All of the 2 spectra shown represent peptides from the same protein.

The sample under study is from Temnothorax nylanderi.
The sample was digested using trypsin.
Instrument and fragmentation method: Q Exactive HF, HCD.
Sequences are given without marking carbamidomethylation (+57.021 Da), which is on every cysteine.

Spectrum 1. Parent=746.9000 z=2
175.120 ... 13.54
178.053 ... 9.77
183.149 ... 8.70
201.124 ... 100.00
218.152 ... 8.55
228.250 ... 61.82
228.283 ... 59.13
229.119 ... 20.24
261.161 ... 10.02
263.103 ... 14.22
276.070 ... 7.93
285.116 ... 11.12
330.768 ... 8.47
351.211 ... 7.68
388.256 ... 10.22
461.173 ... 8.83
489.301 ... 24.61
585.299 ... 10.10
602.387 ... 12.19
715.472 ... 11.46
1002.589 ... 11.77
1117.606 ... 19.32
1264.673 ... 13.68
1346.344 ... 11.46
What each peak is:
* 218.152 = y2 +AK
* 388.256 = y4 +GI
* 489.301 = y5 +T
* 602.387 = y6 +L
* 715.472 = y7 +L
* 1002.589 = y10 +DTA
* 1117.606 = y11 +D
* 1264.673 = y12 +F
* 229.119 = b2 +DI
* 201.124 = a2
* 261.161 = internal IF
* 263.103 = internal FD
Sequences that fit:
1) DIFDDTALLTGIAK	0.99

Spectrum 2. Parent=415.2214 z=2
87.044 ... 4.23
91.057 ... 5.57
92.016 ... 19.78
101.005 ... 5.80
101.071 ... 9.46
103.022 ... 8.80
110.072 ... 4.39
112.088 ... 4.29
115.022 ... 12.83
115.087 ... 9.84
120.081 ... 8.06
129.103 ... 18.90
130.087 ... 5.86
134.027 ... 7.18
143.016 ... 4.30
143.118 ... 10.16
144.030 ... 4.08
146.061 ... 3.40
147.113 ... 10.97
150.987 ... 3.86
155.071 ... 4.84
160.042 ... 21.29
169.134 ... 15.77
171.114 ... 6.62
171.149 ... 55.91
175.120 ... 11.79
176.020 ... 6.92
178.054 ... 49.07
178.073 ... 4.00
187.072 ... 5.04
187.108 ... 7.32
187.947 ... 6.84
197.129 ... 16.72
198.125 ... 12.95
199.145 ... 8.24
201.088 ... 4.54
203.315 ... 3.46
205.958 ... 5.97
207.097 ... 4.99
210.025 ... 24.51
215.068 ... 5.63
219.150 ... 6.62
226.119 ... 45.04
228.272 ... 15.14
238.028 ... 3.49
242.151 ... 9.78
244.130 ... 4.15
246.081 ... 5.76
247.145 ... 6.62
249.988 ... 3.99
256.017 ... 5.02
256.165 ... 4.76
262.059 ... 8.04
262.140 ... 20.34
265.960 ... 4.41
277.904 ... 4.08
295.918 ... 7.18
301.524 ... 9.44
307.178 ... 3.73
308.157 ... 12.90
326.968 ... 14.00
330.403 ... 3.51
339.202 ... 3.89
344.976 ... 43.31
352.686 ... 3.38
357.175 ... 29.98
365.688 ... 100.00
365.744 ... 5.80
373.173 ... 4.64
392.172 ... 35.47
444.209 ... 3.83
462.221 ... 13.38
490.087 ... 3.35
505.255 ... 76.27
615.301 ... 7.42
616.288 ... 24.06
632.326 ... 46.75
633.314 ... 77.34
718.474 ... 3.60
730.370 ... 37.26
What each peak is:
* 175.120 = y1 +R
* 392.172 = y3 +GC
* 505.255 = y4 +I
* 633.314 = y5 +Q
* 730.370 = y6 +P
* 365.688 = y6^2
* 197.129 = b2 +VP
* 616.288 = y5-NH3
* 357.175 = y6-NH3^2
* 307.178 = b3-H2O
* 169.134 = a2
* 339.202 = internal PQI
* 101.071 = immonium Q
* 112.088 = immonium R-NH3
Sequences that fit:
1) VPQIGCR	0.98

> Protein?
Serpin B3 (DBV15_00165, A0A4V3SA21, Temnothorax longispinosus).

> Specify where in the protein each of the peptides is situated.
DIFDDTALLTGIAK (336-349), VPQIGCR (642-648).

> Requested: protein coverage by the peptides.
That is 21 of 844 residues, so 2%.